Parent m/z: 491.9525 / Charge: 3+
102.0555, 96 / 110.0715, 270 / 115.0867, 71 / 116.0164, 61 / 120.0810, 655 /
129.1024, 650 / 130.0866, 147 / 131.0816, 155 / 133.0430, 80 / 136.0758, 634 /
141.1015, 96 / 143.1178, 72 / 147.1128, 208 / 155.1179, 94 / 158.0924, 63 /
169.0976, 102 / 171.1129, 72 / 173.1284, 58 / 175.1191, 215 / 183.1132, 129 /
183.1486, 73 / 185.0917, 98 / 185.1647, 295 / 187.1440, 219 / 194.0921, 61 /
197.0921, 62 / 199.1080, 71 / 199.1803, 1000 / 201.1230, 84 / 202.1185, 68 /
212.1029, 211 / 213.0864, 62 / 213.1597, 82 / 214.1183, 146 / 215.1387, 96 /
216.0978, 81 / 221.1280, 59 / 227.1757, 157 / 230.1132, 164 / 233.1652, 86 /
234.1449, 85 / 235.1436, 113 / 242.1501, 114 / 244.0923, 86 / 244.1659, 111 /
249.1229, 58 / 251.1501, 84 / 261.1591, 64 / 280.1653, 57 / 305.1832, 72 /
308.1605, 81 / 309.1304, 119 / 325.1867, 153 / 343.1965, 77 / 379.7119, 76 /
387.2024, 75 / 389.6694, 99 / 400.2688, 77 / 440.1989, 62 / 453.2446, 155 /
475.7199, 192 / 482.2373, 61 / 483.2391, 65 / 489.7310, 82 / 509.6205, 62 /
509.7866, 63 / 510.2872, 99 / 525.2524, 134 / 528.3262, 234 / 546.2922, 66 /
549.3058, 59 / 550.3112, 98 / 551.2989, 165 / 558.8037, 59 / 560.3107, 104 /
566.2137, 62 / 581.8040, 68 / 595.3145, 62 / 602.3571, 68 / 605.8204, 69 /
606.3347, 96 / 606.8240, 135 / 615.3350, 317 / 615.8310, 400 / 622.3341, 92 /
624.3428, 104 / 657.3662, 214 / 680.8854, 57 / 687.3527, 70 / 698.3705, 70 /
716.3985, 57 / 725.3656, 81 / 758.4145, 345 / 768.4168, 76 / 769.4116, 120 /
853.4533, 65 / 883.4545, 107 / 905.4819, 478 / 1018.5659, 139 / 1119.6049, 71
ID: LIQTIFTEQRPK
Confidence: high
Close rivals: none found
PTMs: none; Monoisotopic mass: 1472.8351 Da; Backbone bonds with an ion: 11 of 11; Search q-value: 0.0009; Protein: Vitellogenin (NEMVEDRAFT_v1g205229, A7S177); Residues: 428-439; Taxon: Nematostella vectensis; Precursor neutral mass: 1472.836 Da; Specificity: one end was not made by the enzyme
Interpreted peaks:
  102.06 E immonium
  120.08 F immonium
  129.10 y1-H2O
  130.09 y1-NH3
  147.11 y1
  199.18 a2
  227.18 b2
  244.17 y2
  325.19 internal IQT-H2O
  343.20 internal IQT
  379.71 y6²⁺
  400.27 y3
  453.24 y7²⁺
  509.79 y8²⁺
  528.33 y4
  551.30 y9-H2O²⁺
  560.31 y9²⁺
  615.34 y10-H2O²⁺
  615.83 y10-NH3²⁺
  624.34 y10²⁺
  657.37 y5
  680.89 y11²⁺
  758.41 y6
  905.48 y7
  1018.57 y8
  1119.60 y9

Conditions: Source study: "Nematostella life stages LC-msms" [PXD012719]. The sample analysed here came from Nematostella vectensis. The proteins had been digested by trypsin. Data were collected with HCD fragmentation on Q Exactive.